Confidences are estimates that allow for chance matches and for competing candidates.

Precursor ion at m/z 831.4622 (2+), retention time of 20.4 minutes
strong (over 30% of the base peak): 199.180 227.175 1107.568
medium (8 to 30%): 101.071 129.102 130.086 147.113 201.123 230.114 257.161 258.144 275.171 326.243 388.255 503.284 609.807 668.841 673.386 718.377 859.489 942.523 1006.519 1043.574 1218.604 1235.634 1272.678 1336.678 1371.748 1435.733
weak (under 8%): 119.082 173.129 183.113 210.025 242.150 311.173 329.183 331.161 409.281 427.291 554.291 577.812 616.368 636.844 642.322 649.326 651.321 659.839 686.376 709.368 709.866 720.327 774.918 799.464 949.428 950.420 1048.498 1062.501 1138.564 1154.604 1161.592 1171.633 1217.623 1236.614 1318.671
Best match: LIVTQTM(+15.99)K(+58.01)GLDIQK
ID confidence: leaning
Matched peaks: 101.071 -> imm. Q | 129.102 -> y1-H2O | 130.086 -> y1-NH3 | 147.113 -> y1 | 173.129 -> int. VT-CO | 183.113 -> int. VT-H2O | 199.180 -> a2 | 201.123 -> int. VT | 227.175 -> b2 | 230.114 -> int. TQ | 242.150 -> int. IQ | 257.161 -> y2-H2O | 258.144 -> y2-NH3 | 275.171 -> y2 | 311.173 -> int. VTQ-H2O | 326.243 -> b3 | 329.183 -> int. VTQ | 331.161 -> int. TQT | 388.255 -> y3 | 409.281 -> b4-H2O | 427.291 -> b4 | 503.284 -> y4 | 554.291 -> y9²⁺ | 609.807 -> y10-NH3²⁺ | 616.368 -> y5 | 636.844 -> y11-CH4SO²⁺ | 659.839 -> y11-H2O²⁺ | 668.841 -> y11²⁺ | 673.386 -> y6 | 686.376 -> y12-CH4SO²⁺ | 709.368 -> y12-H2O²⁺ | 709.866 -> y12-NH3²⁺ | 718.377 -> y12²⁺ | 774.918 -> y13²⁺ | 799.464 -> prec-CH4SO²⁺ | 859.489 -> y7 | 942.523 -> y8-CH4SO | 1006.519 -> y8 | 1043.574 -> y9-CH4SO | 1107.568 -> y9 | 1171.633 -> y10-CH4SO | 1217.623 -> y10-H2O | 1218.604 -> y10-NH3 | 1235.634 -> y10 | 1272.678 -> y11-CH4SO | 1318.671 -> y11-H2O | 1336.678 -> y11 | 1371.748 -> y12-CH4SO | 1435.733 -> y12

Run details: Proteolysis: trypsin. The data come from Orbitrap Exploris 480.